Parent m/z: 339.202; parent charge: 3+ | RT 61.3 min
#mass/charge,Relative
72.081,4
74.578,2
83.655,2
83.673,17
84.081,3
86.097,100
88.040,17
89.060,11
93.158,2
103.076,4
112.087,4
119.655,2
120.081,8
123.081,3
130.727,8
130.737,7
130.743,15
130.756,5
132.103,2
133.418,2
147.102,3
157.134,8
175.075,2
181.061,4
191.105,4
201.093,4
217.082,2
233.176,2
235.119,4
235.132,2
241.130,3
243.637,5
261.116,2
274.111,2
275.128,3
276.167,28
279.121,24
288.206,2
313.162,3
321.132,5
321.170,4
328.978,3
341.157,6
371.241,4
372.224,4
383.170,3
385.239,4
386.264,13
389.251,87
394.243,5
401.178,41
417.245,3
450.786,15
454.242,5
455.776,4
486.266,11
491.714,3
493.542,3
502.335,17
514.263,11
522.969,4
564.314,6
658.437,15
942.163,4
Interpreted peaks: 132.10 -> y_1; 288.21 -> y_2; 389.25 -> y_3; 502.34 -> y_4; 386.26 -> y_6++; 450.79 -> y_7++; 401.18 -> b_3; 201.09 -> b_3++; 514.26 -> b_4; 371.24 -> y_3-H2O; 372.22 -> y_3-NH3; 383.17 -> b_3-H2O; 88.04 -> a_1; 217.08 -> a_2; 486.27 -> a_4; 86.10 -> immonium L/I; 112.09 -> immonium R-NH3
Hits:
1. DERLITRL (0.99)
PTMs: none | Formula: C43H78N14O14 | Calculated mass: 1014.5822 Da | Explained intensity: 56% | Bonds covered: 7 of 7 | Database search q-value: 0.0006 | Order not fixed by the main ion series: none

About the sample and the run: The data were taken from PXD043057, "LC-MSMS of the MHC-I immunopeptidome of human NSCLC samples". Taxon: Homo sapiens. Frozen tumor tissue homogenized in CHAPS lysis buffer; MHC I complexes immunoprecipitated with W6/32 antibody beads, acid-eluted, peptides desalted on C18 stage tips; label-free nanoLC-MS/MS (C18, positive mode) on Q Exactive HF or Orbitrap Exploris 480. Experimental condition: material: lung tumor tissue; clinical group: non-small cell lung carcinoma; extract: MHC class I immunoprecipitation (W6/32), eluted peptides. Enzyme: none (no digestion step).